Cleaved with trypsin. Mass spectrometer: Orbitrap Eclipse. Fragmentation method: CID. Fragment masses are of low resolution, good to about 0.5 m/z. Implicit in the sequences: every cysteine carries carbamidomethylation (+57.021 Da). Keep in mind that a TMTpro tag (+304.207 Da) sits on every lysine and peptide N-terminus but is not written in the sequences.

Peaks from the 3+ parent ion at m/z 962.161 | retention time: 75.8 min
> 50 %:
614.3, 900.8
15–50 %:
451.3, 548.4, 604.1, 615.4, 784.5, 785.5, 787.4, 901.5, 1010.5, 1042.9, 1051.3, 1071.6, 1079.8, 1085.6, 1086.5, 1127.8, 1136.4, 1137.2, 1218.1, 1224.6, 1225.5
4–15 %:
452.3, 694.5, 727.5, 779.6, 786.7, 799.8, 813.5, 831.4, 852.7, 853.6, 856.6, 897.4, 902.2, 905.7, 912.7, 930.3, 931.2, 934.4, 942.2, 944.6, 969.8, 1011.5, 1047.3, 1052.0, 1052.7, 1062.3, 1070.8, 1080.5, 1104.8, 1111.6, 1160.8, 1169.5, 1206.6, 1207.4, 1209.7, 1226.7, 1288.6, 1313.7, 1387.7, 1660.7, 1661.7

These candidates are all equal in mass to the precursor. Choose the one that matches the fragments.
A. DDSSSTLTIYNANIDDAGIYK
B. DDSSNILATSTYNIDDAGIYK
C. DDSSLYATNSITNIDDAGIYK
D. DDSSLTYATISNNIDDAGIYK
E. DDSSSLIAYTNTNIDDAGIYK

Answer: A, DDSSSTLTIYNANIDDAGIYK.

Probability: 99%
Fragment ions: [(451.3, "y1"), (614.3, "y2"), (727.5, "y3"), (784.5, "y4"), (1085.6, "y7"), (1660.7, "y12"), (831.4, "y12(2+)"), (897.4, "b6"), (1010.5, "b7"), (1111.6, "b8"), (1224.6, "b9"), (1387.7, "b10"), (694.5, "b10(2+)"), (900.8, "b14(2+)"), (1051.3, "b17(2+)"), (1136.4, "b19(2+)"), (1206.6, "b9-H2O"), (1079.8, "b18(2+) or y17-H2O(2+)"), (452.3, "y1 isotope"), (615.4, "y2 isotope"), (785.5, "y4 isotope"), (1011.5, "b7 isotope"), (1086.5, "y7 isotope"), (1225.5, "b9 isotope")]